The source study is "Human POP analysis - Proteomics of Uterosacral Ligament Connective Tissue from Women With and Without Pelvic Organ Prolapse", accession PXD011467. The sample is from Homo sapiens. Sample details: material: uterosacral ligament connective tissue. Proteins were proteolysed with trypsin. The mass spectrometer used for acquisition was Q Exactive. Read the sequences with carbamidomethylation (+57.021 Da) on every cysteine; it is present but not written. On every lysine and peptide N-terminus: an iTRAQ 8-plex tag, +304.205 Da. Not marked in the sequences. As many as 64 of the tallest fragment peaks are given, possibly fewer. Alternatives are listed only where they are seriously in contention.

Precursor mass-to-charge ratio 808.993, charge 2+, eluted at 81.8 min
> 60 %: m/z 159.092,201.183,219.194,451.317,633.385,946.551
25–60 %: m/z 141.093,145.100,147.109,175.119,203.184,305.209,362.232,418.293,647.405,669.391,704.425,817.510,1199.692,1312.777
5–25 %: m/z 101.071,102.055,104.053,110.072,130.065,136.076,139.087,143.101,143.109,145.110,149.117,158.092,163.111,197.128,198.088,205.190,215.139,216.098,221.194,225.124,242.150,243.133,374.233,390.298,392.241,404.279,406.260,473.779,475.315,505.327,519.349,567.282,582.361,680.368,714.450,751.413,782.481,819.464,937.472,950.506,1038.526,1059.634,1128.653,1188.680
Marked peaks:
mz,ion
159.092,immonium W
633.385,b(4)
175.119,y(1)
418.293,b(1)
1199.692,y(12)
1128.653,y(11)
158.092,y(1)-NH3
390.298,a(1)
Candidate sequences:
1. IASGLGLAWIVGR: 75%
2. LSQALQVRLER: 10%
3. anything else: 15%
Observed mass: 1615.971 Da
Likely interfering peptide: TLQGLEIELQSQLSMK (3+), giving y(1) 451.317, y(2) 582.361, b(3) 647.405, y(3) 669.391, b(4) 704.425, b(5) 817.510, b(6) 946.551, b(7) 1059.634, b(8) 1188.680